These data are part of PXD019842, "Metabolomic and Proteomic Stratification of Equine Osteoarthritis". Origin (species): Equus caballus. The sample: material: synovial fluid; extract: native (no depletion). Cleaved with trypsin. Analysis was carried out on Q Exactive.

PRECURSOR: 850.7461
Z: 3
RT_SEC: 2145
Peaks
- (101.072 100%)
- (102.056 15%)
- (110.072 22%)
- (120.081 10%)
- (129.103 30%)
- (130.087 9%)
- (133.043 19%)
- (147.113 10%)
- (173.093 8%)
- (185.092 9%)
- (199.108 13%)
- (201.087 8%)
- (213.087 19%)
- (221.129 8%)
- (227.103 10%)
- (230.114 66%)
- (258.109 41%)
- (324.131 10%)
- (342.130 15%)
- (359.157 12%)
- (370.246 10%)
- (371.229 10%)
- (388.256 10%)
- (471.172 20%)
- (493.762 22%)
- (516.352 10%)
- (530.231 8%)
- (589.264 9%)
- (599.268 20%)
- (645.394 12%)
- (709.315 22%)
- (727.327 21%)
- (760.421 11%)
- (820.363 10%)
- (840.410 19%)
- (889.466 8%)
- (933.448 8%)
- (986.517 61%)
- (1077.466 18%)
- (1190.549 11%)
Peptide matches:
#1 (+57.02)-AETFTFHADIC(+57.02)TLPEDEKQIK, likely, 65%
#2 AE(+57.02)TFTFHADIC(+57.02)TLPEDEKQIK, unlikely, 5%
#3 other, unlikely, 30%
Measured neutral mass: 2549.216 Da
What each peak is for the first candidate:
- a1, 101.072
- immonium E, 102.056
- immonium H, 110.072
- immonium F, 120.081
- y1-H2O, 129.103
- y1-NH3, 130.087
- immonium C(cam), 133.043
- y1, 147.113
- internal PE-CO, 199.108
- internal PE, 227.103
- a2, 230.114
- b2, 258.109
- internal HAD, 324.131
- internal PED, 342.130
- b3, 359.157
- y3-H2O, 370.246
- y3-NH3, 371.229
- y3, 388.256
- internal PEDE, 471.172
- y8²⁺, 493.762
- y4, 516.352
- b9-H2O²⁺, 530.231
- b5-H2O, 589.264
- internal PEDEK, 599.268
- y5, 645.394
- internal PEDEKQ, 727.327
- y6, 760.421
- y7, 889.466
- y8, 986.517
- b9, 1077.466
- b10, 1190.549